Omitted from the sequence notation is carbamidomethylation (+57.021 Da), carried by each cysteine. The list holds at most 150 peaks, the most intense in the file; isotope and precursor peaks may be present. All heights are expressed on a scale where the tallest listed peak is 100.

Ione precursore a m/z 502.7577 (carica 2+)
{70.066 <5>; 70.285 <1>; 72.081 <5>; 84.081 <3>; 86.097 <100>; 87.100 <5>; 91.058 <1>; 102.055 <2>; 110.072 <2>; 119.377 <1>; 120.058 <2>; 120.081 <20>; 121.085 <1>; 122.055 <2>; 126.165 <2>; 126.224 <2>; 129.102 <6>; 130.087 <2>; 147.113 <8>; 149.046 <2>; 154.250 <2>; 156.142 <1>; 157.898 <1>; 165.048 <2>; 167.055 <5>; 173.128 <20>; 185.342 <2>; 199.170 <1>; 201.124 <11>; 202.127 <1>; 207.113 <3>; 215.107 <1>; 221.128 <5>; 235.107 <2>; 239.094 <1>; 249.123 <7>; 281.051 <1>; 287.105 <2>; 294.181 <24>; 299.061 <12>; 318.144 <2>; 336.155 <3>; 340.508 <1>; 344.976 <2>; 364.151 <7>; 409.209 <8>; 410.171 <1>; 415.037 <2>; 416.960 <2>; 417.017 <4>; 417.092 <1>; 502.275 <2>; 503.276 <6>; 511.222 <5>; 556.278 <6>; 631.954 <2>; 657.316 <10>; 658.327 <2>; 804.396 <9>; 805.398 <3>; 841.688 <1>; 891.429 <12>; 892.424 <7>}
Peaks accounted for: 147.113 is y1 +K, 294.181 is y2 +F, 409.209 is y3 +D, 556.278 is y4 +F, 804.396 is y6 +FT, 891.429 is y7 +S, 201.124 is b2 +IS, 129.102 is y1-H2O, 130.087 is y1-NH3, 173.128 is a2, 207.113 is internal-SF-CO, 221.128 is internal-FT-CO, 235.107 is internal-SF, 249.123 is internal-FT, 318.144 is internal-SFT-H2O, 336.155 is internal-SFT, 364.151 is internal-TFD, 410.171 is internal-FDF, 511.222 is internal-FTFD, 84.081 is imm K-NH3, 86.097 is imm L/I, 120.081 is imm F, 87.100 is imm L/I isotope, 121.085 is imm F isotope, 202.127 is b2 isotope, 805.398 is y6 isotope
Plausible peptides:
- ISFTFDFK - 0.99
Monoisotopic mass: 1003.5015 Da | Matched intensity: 73% | Bonds covered: 6 of 7 | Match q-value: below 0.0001 | Stretches of unproven order: F3-T4

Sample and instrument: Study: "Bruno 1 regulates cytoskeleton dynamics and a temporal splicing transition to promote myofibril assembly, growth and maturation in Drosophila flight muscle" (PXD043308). The sample analysed here came from Drosophila melanogaster. The enzyme used for digestion was trypsin. Run on Q Exactive HF, fragmented with HCD.